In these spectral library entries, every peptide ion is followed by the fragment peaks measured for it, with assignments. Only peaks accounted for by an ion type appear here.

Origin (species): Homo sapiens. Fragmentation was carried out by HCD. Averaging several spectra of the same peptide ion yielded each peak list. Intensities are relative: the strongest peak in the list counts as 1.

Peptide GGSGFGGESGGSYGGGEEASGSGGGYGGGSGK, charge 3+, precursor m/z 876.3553
796.357  1.00 "y10+"; 940.411  0.97 "y12+"; 1027.442  0.95 "y13+"; 462.231  0.75 "y6+"; 883.389  0.54 "y11+";
739.336  0.52 "y9+"; 1098.479  0.36 "y14+"; 682.315  0.34 "y8+"; 405.209  0.32 "y5+"; 187.071  0.29 "GE internal";
631.246  0.24 "b8-H2O+"; 625.293  0.22 "y7+"; 1009.428  0.18 "y13-H2O+"; 348.187  0.17 "y4+"; 259.100  0.16 "b4+";
244.093  0.15 "GGE internal"; 204.134  0.15 "y2+"; 1082.419  0.15 "b13-H2O+"; 378.178  0.14 "a5+"; 301.114  0.14 "GGGE internal";
388.160  0.14 "b5-H2O+"; 291.166  0.13 "y3+"; 1227.515  0.13 "y15+"; 202.082  0.12 "b3+"; 922.395  0.12 "y12-H2O+";
445.180  0.12 "b6-H2O+"; 241.092  0.12 "b4-H2O+"; 649.256  0.11 "b8+"; 406.169  0.11 "b5+"; 1400.531  0.10 "b17+";
1080.461  0.10 "y14-H2O+"; 718.277  0.10 "b9-H2O+"; 184.072  0.10 "b3-H2O+"; 502.200  0.09 "b7-H2O+"; 919.356  0.09 "b12-H2O+";
316.116  0.08 "GEE internal"; 736.287  0.08 "b9+"; 1139.434  0.07 "b14-H2O+"; 1209.510  0.07 "y15-H2O+"; 505.217  0.06 "y13-H2O++";
1271.481  0.06 "b16+"; 937.361  0.06 "b12+"; 1196.462  0.05 "b15-H2O+"; 373.136  0.05 "GGEE internal"; 433.189  0.05 "y11-H2O++";
1253.475  0.05 "b16-H2O+"; 461.703  0.04 "y12-H2O++"; 775.297  0.04 "b10-H2O+"
Match probability: 99%

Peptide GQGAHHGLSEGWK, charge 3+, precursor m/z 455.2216
129.103  1.00 "y1-H2O+"; 159.092  1.00 "W immonium"; 776.393  0.63 "y7+"; 913.451  0.58 "y8+"; 169.061  0.54 "b2-NH3+";
147.113  0.49 "y1+"; 129.065  0.45 "GA internal"; 130.086  0.42 "y1-NH3+"; 390.213  0.41 "y3+"; 186.087  0.39 "b2+";
606.294  0.39 "y5+"; 266.124  0.38 "GAH internal"; 457.231  0.25 "y8++"; 589.792  0.24 "y11++"; 581.272  0.21 "y11-NH3++";
525.766  0.14 "y9++"
Match probability: 99%

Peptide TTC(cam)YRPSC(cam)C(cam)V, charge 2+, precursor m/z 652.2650
133.041  1.00 "C(cam) immonium"; 175.105  0.94 "a2+"; 1101.427  0.68 "y8+"; 203.099  0.63 "b2+"; 941.397  0.35 "y7+";
682.298  0.21 "b5+"; 185.089  0.21 "b2-H2O+"; 778.333  0.17 "y6+"; 622.233  0.17 "y5+"; 260.102  0.15 "y2-H2O+";
136.074  0.14 "Y immonium"; 1026.415  0.12 "b8+"; 480.196  0.11 "C(cam)YR internal"; 998.420  0.10 "a8+"; 866.379  0.06 "b7+";
118.085  0.06 "y1+"
Match probability: 99%

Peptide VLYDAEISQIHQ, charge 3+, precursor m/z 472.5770
284.134  1.00 "y2+"; 612.308  0.66 "y5+"; 136.075  0.57 "Y immonium"; 185.165  0.49 "a2+"; 251.150  0.31 "IH internal";
213.159  0.28 "b2+"; 279.097  0.27 "YD internal"; 316.114  0.27 "DAE internal"; 216.097  0.25 "SQ internal"; 397.218  0.23 "y3+";
201.123  0.22 "IS internal"; 147.076  0.21 "y1+"; 392.180  0.21 "LYD internal"; 466.241  0.21 "SQIH internal"; 350.134  0.20 "YDA internal";
201.087  0.18 "AE internal"; 130.049  0.17 "y1-NH3+"; 187.070  0.15 "DA internal"; 266.124  0.15 "y2-H2O+"; 508.255  0.13 "y4-NH3+";
725.395  0.12 "y6+"; 463.217  0.12 "LYDA internal"; 251.102  0.12 "YD-CO internal"; 329.181  0.11 "ISQ internal"; 479.176  0.11 "YDAE internal";
507.266  0.10 "y4-H2O+"; 491.247  0.08 "b4+"; 159.075  0.08 "DA-CO internal"; 379.209  0.08 "y3-H2O+"; 267.107  0.07 "y2-NH3+";
129.065  0.07 "y1-H2O+"; 223.154  0.07 "IH-CO internal"; 173.128  0.06 "IS-CO internal"; 173.092  0.06 "AE-CO internal"
Match probability: 99%

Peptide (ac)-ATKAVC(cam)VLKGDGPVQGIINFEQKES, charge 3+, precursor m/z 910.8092
414.234  1.00 "b4+"; 396.224  0.82 "b4-H2O+"; 363.187  0.81 "y3+"; 513.303  0.74 "b5+"; 881.399  0.68 "y7+";
994.483  0.66 "y8+"; 230.149  0.58 "TK internal"; 325.186  0.57 "b3-H2O+"; 1164.586  0.57 "y10+"; 133.042  0.49 "C(cam) immonium";
1185.621  0.49 "b11+"; 885.486  0.41 "b8+"; 120.080  0.37 "F immonium"; 491.245  0.32 "y4+"; 673.335  0.31 "b6+";
262.118  0.25 "NF internal"; 331.142  0.24 "AVC(cam) internal"; 767.355  0.23 "y6+"; 260.106  0.22 "VC(cam) internal"; 257.160  0.20 "QK internal";
1545.793  0.20 "y14+"; 430.212  0.19 "AVC(cam)V internal"; 495.292  0.19 "b5-H2O+"; 869.476  0.18 "b17++ isotope"; 620.289  0.18 "y5+";
1275.624  0.18 "y11-NH3+"; 228.134  0.16 "VQ internal"; 1109.564  0.15 "y20++"; 1159.095  0.13 "y21++"; 772.404  0.13 "b7+";
473.236  0.13 "y4-H2O+"; 1225.646  0.13 "b12-H2O+ isotope"; 1439.776  0.13 "b14+ isotope"; 1224.644  0.12 "b12-H2O+"; 1717.838  0.12 "y16+";
905.133  0.11 "p-NH3+++"; 868.970  0.10 "b17++"; 1438.766  0.10 "b14+"; 812.431  0.10 "b16++"; 554.294  0.10 "y9++"
Match probability: 95%